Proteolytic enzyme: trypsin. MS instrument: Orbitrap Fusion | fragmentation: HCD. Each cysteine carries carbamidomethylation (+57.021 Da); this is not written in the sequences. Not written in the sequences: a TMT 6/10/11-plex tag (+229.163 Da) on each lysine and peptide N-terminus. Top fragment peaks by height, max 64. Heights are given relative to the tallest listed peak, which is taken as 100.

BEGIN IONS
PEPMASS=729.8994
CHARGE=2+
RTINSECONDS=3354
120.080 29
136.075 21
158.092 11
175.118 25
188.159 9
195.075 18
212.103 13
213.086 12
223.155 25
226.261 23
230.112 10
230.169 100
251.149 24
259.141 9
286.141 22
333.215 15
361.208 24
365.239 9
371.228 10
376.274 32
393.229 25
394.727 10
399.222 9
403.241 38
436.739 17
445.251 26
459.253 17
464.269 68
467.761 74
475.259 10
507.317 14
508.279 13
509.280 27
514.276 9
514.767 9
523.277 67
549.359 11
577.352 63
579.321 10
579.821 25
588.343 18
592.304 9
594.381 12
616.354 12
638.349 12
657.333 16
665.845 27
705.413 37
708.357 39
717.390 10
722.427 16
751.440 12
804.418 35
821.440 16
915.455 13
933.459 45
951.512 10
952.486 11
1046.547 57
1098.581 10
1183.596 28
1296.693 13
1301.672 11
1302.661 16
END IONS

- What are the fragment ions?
  imm F = 120.08 | whole tag = 230.17 | a(1) = 333.22 | b(1) = 361.21 | y(1) = 376.27 | y(2) = 507.32 | b(2) = 508.28 | b(3) = 579.32 | y(3) = 638.35 | b(4) = 708.36 | y(4) = 751.44 | b(5) = 821.44 | y(6) = 951.51 | b(6) = 952.49 | y(7) = 1098.58

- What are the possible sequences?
  MFAEIMMK, probability 99%

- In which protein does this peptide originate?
  U4/U6 small nuclear ribonucleoprotein Prp31 (PRPF31, Q8WWY3), residues 59 to 66.

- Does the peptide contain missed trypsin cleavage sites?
  No missed sites.

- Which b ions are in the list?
  b1, b2, b3, b4, b5 and b6.

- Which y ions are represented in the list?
  y1, y2, y3, y4, y6 and y7.